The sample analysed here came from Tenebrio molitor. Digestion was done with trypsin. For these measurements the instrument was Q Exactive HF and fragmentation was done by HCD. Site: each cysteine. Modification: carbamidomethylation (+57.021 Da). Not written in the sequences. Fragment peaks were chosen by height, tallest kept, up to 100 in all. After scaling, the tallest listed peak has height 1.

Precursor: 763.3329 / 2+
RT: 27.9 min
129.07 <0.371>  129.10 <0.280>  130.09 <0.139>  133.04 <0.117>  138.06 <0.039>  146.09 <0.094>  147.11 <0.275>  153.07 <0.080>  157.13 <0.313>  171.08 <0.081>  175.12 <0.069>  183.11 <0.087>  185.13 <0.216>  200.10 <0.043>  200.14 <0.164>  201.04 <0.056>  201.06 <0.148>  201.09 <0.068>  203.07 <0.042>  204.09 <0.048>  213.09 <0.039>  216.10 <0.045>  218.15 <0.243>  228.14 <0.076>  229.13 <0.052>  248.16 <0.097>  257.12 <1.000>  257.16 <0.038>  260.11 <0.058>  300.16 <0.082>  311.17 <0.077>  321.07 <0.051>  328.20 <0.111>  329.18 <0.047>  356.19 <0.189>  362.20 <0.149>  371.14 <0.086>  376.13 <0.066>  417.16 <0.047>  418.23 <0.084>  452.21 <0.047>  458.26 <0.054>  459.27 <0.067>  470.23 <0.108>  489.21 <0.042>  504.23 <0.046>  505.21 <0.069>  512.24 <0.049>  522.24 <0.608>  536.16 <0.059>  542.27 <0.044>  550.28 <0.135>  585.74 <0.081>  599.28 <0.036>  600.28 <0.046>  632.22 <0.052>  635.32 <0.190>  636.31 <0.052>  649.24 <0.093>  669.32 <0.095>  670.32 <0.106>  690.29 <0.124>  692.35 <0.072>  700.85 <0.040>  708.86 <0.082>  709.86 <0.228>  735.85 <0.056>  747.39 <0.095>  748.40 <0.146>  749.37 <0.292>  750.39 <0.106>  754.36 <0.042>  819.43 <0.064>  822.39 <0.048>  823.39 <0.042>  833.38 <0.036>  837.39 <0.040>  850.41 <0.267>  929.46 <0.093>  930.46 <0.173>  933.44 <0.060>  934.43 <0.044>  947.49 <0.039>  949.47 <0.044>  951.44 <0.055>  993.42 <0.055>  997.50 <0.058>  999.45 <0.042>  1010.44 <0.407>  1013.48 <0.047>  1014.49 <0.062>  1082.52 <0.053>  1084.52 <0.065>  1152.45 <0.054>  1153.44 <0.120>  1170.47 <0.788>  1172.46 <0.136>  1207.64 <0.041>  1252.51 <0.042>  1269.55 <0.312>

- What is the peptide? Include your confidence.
  GAQVCCTNICNTK, very strong

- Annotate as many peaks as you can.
  b(2) at 129.07, y(1)-H2O at 129.10, y(1)-NH3 at 130.09, imm C(cam) at 133.04, y(1) at 147.11, int. AQ at 200.10, int. QV-CO at 200.14, int. TN at 216.10, int. QV at 228.14, a(3) at 229.13, y(2) at 248.16, b(3) at 257.12, int. VC at 260.11, int. TNI-H2O at 311.17, int. CC at 321.07, a(4) at 328.20, int. TNI at 329.18, b(4) at 356.19, y(3) at 362.20, int. CTN at 376.13, y(4)-H2O at 504.23, y(4)-NH3 at 505.21, y(4) at 522.24, int. CCTN at 536.16, y(9)²⁺ at 585.74, y(5) at 635.32, y(11)-H2O²⁺ at 690.29, y(7)-NH3 at 833.38, y(7) at 850.41, y(8)-NH3 at 993.42, y(8) at 1010.44, y(9)-H2O at 1152.45, y(9)-NH3 at 1153.44, y(9) at 1170.47, y(10)-NH3 at 1252.51, y(10) at 1269.55